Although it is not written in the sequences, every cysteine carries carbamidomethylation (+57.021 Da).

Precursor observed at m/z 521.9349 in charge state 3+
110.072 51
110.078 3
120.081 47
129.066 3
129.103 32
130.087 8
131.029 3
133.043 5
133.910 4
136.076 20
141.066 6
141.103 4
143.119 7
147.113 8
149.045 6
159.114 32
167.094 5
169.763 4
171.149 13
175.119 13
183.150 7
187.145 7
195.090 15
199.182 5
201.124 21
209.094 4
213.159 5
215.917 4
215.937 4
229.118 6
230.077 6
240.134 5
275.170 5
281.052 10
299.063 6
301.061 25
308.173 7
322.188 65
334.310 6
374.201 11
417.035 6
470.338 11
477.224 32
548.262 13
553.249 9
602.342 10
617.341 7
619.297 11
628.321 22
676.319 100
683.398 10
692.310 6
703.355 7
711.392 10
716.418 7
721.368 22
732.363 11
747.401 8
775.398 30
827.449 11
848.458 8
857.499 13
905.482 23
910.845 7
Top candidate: LM[+15.9949]RPNFIGAAGMNR (prob. 0.99)
Source protein: Fumarate reductase iron-sulfur subunit (frdB, O06914)
Location: 168-181
Precursor neutral mass: 1562.783 Da
Order taken from the database: L1-N5, G11-N13
Matched peaks:
y7: 676.319
imm F: 120.081
y4: 477.224
b6: 775.398
b5: 628.321
y5: 548.262
y1: 175.119
y6: 619.297
b6-64: 711.392
a6: 747.401

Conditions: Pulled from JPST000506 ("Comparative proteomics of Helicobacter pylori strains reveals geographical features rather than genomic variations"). Experimental condition: organism: Helicobacter pylori. Digestion protease: trypsin.